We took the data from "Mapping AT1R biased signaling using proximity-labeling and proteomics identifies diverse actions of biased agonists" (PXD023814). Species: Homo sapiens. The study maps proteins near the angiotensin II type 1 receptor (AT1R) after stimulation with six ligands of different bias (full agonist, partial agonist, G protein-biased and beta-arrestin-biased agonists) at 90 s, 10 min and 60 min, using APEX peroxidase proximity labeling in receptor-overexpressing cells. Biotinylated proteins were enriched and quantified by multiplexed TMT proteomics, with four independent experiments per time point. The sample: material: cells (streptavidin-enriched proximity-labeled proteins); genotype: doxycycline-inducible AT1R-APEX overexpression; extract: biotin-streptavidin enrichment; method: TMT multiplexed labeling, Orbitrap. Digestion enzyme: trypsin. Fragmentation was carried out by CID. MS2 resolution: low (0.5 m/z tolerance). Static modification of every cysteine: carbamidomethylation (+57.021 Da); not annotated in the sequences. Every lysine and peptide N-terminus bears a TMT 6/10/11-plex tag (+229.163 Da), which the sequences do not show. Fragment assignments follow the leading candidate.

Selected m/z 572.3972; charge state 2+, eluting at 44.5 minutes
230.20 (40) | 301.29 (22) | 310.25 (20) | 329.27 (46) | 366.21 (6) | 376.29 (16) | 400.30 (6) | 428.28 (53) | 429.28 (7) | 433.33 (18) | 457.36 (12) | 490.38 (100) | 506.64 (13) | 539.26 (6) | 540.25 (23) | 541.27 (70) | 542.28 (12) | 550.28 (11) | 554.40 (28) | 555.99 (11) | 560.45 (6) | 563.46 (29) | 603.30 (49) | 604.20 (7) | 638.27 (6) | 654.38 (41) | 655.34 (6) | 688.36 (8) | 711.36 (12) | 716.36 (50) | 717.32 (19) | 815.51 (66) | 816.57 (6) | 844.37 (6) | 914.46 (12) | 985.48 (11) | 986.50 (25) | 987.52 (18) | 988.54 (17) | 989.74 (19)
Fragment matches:
301.29	a1
329.27	b1
376.29	y1
400.30	a2
428.28	b2
429.28	b2 13C
433.33	y2
490.38	y3
541.27	b3
542.28	b3 13C
563.46	precursor-H2O 2+
603.30	y4
604.20	y4 13C
654.38	b4
655.34	b4 13C
711.36	b5
716.36	y5
717.32	y5 13C
815.51	y6
816.57	y6 13C
Candidate: VVLIGGK
Est. probability: 99%
Calculated monoisotopic mass: 1142.7793 Da
Precursor error: +0.5 ppm
Explained intensity: 68%
Neutral mass: 1142.780 Da
Order not fixed by the main ion series: none